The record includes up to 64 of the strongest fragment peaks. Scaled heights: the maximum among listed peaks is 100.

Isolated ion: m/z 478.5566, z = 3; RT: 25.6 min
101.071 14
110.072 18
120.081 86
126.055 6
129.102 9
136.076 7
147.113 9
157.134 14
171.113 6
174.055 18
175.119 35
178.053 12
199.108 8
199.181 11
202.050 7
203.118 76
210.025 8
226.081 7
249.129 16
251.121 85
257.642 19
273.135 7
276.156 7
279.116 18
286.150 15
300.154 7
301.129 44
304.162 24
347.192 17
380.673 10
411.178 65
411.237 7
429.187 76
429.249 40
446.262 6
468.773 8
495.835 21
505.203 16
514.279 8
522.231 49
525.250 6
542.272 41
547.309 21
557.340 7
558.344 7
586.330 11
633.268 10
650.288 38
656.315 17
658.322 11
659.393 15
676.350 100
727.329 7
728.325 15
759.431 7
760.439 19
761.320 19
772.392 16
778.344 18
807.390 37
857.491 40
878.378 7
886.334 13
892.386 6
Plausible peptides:
1) HYQINQQW[+31.9898]ER (0.90)
Elemental formula: C62H88N20O20
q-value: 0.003
Protein: Fibronectin (FN1, P02751)
Species: Homo sapiens
Peaks accounted for: 101.071 (imm Q); 110.072 (imm H); 136.076 (imm Y); 175.119 (y1); 273.135 (a2); 286.150 (y2-H2O); 301.129 (b2); 304.162 (y2); 380.673 (y5-H2O²⁺); 411.178 (b3-H2O); 429.187 (b3); 505.203 (y3-NH3); 514.279 (a4); 522.231 (y3); 525.250 (b4-NH3); 542.272 (b4); 633.268 (y4-NH3); 650.288 (y4); 656.315 (b5); 761.320 (y5-NH3); 778.344 (y5); 892.386 (y6)

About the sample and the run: The sample derives from Homo sapiens. Cleavage enzyme: trypsin. The fragmentation method was HCD.